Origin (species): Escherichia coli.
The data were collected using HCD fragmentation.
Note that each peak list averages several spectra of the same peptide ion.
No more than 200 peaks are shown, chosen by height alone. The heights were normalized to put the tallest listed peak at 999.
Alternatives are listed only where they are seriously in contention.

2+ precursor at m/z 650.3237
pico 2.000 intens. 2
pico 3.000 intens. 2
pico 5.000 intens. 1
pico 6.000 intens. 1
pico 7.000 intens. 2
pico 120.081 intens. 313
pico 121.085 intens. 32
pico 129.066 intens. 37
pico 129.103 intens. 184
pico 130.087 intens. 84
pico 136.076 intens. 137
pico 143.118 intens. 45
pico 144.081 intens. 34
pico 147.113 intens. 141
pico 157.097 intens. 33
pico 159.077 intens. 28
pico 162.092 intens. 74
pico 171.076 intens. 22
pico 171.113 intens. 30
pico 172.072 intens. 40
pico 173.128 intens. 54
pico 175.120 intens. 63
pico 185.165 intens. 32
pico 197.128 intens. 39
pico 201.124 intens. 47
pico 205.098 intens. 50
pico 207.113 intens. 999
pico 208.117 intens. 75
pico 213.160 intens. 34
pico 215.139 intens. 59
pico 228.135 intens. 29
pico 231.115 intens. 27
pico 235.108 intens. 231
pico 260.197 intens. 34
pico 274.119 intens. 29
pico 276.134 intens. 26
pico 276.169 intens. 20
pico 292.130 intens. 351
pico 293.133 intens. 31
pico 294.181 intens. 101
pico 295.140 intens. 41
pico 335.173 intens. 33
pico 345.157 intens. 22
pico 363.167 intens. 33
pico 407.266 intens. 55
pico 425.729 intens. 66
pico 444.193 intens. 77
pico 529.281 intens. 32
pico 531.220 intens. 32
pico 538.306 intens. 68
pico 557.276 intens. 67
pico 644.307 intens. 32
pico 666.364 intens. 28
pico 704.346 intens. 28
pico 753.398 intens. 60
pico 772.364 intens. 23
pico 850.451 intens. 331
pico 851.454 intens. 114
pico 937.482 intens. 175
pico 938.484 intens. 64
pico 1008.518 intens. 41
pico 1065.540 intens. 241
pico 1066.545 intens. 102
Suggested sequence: SFGASPSQMLFK [99%]
Mods: none | Elemental formula: C59H90N14O17S | Matched intensity: 81% | Backbone bonds with an ion: 10 of 11 | Order not fixed by the main ion series: S1-F2
Assignments:
- 147.11: y1
- 294.18: y2
- 407.27: y3
- 538.31: y4
- 666.36: y5
- 753.40: y6
- 850.45: y7
- 425.73: y7++
- 937.48: y8
- 1008.52: y9
- 1065.54: y10
- 235.11: b2
- 292.13: b3
- 363.17: b4
- 129.10: y1-H2O
- 130.09: y1-NH3
- 276.17: y2-H2O
- 274.12: b3-H2O
- 345.16: b4-H2O
- 207.11: a2
- 335.17: a4
- 129.07: int(GA)
- 159.08: int(AS)
- 205.10: int(FG)
- 276.13: int(FGA)
- 444.19: int(PSQM)
- 557.28: int(PSQML)
- 704.35: int(PSQMLF)
- 120.08: imm. F
- 121.09: imm. F 13C
- 208.12: a2 13C
- 293.13: b3 13C
- 851.45: y7 13C
- 938.48: y8 13C
- 1066.55: y10 13C